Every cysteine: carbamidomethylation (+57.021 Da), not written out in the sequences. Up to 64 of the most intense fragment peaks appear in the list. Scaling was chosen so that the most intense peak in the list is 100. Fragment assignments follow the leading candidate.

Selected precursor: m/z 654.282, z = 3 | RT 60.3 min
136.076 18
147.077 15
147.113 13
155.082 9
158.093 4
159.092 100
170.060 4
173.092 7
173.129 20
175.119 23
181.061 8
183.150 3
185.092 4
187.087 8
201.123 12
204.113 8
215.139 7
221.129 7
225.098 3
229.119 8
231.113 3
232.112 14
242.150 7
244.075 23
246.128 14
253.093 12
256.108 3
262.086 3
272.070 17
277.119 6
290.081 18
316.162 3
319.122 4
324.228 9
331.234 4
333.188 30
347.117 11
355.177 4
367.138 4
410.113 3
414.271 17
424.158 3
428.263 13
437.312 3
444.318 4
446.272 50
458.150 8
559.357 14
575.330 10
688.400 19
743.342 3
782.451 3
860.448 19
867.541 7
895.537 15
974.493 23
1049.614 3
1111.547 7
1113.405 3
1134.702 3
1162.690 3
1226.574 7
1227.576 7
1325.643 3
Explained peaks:
| m/z | ion |
|---|---|
| 158.093 | y1-NH3 |
| 159.092 | immonium W |
| 175.119 | y1 |
| 225.098 | int(DH-CO) |
| 253.093 | int(DH) |
| 262.086 | a2 |
| 272.070 | b2-H2O |
| 290.081 | b2 |
| 316.162 | y3-NH3 |
| 319.122 | int(CW-CO) |
| 333.188 | y3 |
| 347.117 | int(CW) |
| 367.138 | int(DHN) |
| 424.158 | int(DHNG) |
| 428.263 | y4-H2O |
| 446.272 | y4 |
| 458.150 | b3-H2O |
| 559.357 | y5 |
| 688.400 | y6 |
| 743.342 | y13++ |
| 860.448 | y8 |
| 974.493 | y9 |
| 1111.547 | y10 |
| 1226.574 | y11 |
| 1227.576 | y11 13C |
| 1325.643 | y12 |
Peptide candidates:
- ECWCVDHNGDEILGTR [very high]
Mods: only the fixed ones | Elemental formula: C80H121N25O29S2 | Monoisotopic mass: 1959.8203 Da | Explained intensity: 57% | Cleavages seen: 12 of 15 | Precursor neutral mass: 1959.824 Da | Residues whose order the peaks leave open: E1-C2, G9-D10, G14-T15

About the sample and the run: For digestion, trypsin was used. Instrument: Q Exactive.